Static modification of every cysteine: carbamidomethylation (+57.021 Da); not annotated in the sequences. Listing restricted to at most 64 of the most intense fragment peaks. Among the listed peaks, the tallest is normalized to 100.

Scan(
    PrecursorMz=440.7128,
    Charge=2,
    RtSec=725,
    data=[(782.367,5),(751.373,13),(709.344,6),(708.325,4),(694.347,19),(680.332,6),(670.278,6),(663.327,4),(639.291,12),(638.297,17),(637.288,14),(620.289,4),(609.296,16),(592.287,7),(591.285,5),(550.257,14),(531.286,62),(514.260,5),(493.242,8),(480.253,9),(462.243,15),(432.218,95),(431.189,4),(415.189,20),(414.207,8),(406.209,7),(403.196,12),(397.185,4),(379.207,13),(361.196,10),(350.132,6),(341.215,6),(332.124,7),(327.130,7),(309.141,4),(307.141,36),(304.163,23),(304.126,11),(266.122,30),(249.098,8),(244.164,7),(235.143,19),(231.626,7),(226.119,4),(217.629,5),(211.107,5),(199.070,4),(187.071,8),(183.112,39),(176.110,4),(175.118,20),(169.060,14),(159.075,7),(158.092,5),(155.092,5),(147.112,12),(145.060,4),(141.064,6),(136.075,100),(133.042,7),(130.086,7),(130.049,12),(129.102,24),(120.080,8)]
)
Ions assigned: y1 +R at 175.118, y2 +E at 304.163, y3 +Q at 432.218, y4 +V at 531.286, y5 +Y at 694.347, y6 +G at 751.373, b2 +EG at 187.071, b3 +Y at 350.132, y1-NH3 at 158.092, y3-H2O at 414.207, y3-NH3 at 415.189, y4-NH3 at 514.260, b2-H2O at 169.060, b3-H2O at 332.124, b4-H2O at 431.189, a2 at 159.075, imm Y at 136.075
Sequence: EGYVQER
Assignment confidence: firm
Modified residues: none
Elemental formula: C37H57N11O14
Calculated monoisotopic mass: 879.4086 Da
Precursor error: +2.7 ppm
Share of listed intensity explained: 46%
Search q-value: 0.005
From protein: Green fluorescent protein (GFP, P42212)
Location: 90-96

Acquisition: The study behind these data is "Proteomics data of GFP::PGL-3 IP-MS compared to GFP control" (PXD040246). Source organism: Caenorhabditis elegans. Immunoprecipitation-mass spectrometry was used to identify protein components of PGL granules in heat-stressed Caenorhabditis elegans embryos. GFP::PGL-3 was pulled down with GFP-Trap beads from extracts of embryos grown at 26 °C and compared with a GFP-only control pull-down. Sample conditions: material: embryos; treatment: heat stress (26 °C); extract: GFP-Trap immunoprecipitation. The enzyme used for digestion was trypsin. Tandem mass spectra were obtained on Orbitrap Exploris 480 by means of HCD fragmentation.